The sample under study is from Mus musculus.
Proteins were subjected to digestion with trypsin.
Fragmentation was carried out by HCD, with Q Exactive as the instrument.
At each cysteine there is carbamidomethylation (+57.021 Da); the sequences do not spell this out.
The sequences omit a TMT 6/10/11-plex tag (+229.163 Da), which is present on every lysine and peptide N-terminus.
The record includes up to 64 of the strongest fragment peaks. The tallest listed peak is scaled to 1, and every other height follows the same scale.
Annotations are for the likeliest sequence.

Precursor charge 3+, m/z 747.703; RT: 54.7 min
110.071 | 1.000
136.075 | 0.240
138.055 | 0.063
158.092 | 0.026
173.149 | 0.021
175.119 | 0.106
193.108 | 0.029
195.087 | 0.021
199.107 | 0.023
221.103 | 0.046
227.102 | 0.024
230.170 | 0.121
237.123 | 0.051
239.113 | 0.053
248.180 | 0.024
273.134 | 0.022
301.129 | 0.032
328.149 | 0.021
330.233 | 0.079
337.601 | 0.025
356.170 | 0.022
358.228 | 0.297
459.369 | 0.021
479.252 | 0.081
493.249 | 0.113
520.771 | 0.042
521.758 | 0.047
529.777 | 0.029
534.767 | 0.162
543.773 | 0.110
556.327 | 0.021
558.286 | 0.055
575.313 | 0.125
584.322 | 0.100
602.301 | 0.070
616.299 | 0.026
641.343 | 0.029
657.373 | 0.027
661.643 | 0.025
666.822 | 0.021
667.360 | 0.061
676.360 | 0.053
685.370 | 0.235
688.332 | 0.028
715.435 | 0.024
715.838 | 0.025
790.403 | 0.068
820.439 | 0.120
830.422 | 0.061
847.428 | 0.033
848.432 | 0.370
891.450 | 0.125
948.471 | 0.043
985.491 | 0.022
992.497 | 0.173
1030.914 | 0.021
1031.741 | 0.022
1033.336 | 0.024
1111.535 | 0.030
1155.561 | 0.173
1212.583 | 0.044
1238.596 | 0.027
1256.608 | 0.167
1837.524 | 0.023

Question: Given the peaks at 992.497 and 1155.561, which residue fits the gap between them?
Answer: Measured gap 163.064 versus residue mass 163.063: a match to tyrosine (Y).

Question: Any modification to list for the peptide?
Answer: No, there is none to report.

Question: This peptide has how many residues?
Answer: 17 residues long.

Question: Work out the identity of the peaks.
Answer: 175.119 y1 +R; 575.313 y5; 676.360 y6 +T; 790.403 y7 +N; 891.450 y8 +T; 992.497 y9 +T; 1155.561 y10 +Y; 1256.608 y11 +T; 358.228 b1 +Q; 584.322 b3 +PE; 685.370 b4 +T; 848.432 b5 +Y; 985.491 b6 +H; 493.249 b6^2; 543.773 b7^2 +T; 158.092 y1-17; 558.286 y5-17; 1238.596 y11-18; 688.332 y12-18^2; 667.360 b4-18; 830.422 b5-18; 534.767 b7-18^2; 616.299 b8-18^2; 666.822 b9-18^2; 330.233 a1; 556.327 a3; 657.373 a4; 820.439 a5; 199.107 internal TP; 221.103 internal HT-18; 227.102 internal PE; 239.113 internal HT; 273.134 internal YH-28; 301.129 internal YH; 328.149 internal PET; 110.071 imm H; 136.075 imm Y; 230.170 whole tag

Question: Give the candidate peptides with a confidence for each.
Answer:
1) QPETYHTYTTNTPTTTR - confident, 99%

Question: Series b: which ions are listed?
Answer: b1, b3, b4, b5, b6 and b7.

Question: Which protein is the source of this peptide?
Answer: Host cell factor 1 (Hcfc1, Q61191), residues 1232 to 1248.

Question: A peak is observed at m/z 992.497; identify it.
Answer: The m/z 992.497 peak is y9, meaning the last 9 residues (TTNTPTTTR), charge 1+.